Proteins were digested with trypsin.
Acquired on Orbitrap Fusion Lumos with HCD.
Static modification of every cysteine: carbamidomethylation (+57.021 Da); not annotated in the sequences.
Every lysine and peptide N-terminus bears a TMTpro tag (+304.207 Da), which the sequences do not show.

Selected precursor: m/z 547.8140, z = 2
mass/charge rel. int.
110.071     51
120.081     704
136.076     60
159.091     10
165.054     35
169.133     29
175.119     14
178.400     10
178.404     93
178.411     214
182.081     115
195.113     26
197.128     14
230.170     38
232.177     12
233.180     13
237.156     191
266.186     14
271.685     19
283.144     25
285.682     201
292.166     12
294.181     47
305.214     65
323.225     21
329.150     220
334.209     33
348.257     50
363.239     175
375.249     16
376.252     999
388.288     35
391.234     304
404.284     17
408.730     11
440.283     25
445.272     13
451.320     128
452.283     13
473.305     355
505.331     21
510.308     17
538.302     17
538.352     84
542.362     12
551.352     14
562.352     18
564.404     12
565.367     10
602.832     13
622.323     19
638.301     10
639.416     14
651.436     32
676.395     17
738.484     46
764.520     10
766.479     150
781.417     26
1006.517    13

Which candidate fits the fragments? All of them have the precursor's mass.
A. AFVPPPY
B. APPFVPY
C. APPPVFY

Candidate C: APPPVFY.

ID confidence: 85%
What each peak is: [(120.081, "imm. F"), (136.076, "imm. Y"), (169.133, "internal-PV-28"), (182.081, "y1"), (195.113, "internal-PP"), (197.128, "internal-PV"), (292.166, "internal-PPP"), (294.181, "internal-PPV"), (305.214, "whole tag"), (329.150, "y2"), (348.257, "a1"), (376.252, "b1"), (391.234, "internal-PPPV"), (473.305, "b2"), (538.302, "internal-PPPVF"), (542.362, "a3"), (622.323, "y5"), (738.484, "a5"), (766.479, "b5")]